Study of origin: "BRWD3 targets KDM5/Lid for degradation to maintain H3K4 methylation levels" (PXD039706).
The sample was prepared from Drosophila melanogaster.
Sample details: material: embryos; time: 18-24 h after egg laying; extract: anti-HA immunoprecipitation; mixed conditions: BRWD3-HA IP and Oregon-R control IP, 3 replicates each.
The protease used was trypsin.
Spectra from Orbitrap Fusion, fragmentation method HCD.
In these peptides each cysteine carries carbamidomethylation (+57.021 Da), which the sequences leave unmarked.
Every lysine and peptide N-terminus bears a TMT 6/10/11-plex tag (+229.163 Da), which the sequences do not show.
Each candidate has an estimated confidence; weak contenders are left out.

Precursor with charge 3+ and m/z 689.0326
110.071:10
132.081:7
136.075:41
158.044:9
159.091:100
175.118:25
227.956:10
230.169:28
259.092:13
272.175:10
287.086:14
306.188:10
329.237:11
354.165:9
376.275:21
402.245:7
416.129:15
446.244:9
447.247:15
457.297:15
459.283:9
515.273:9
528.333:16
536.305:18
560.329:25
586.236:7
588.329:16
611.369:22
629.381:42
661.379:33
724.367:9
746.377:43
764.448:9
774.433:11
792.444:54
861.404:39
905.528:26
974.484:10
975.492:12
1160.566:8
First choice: VQATYLWIDGTGENIR
Confidence in the match: 99%
Chemical formula: C90[13C]4H146N23[15N]O28
Calculated monoisotopic mass: 2064.0843 Da
Precursor error: -4.0 ppm
Bond coverage: 11 of 15
Protein match: Glutamine synthetase 1, mitochondrial (Gs1, P20477)
Taxon: Drosophila melanogaster
Precursor neutral mass: 2064.076 Da
Order taken from the database: G10-E13, N14-I15
Assignments:
110.071:10 [?]
132.081:7 [?]
136.075:41 [imm(Y)]
158.044:9 [?]
159.091:100 [imm(W)]
175.118:25 [y1]
227.956:10 [?]
230.169:28 [whole tag]
259.092:13 [?]
272.175:10 [?]
287.086:14 [?]
306.188:10 [?]
329.237:11 [b1]
354.165:9 [?]
376.275:21 [?]
402.245:7 [y3]
416.129:15 [?]
446.244:9 [?]
447.247:15 [?]
457.297:15 [b2]
459.283:9 [?]
515.273:9 [?]
528.333:16 [b3]
536.305:18 [?]
560.329:25 [?]
586.236:7 [?]
588.329:16 [?]
611.369:22 [b4-H2O]
629.381:42 [b4]
661.379:33 [?]
724.367:9 [?]
746.377:43 [y7]
764.448:9 [a5]
774.433:11 [b5-H2O]
792.444:54 [b5]
861.404:39 [y8]
905.528:26 [b6]
974.484:10 [y9]
975.492:12 [y9 13C]
1160.566:8 [y10]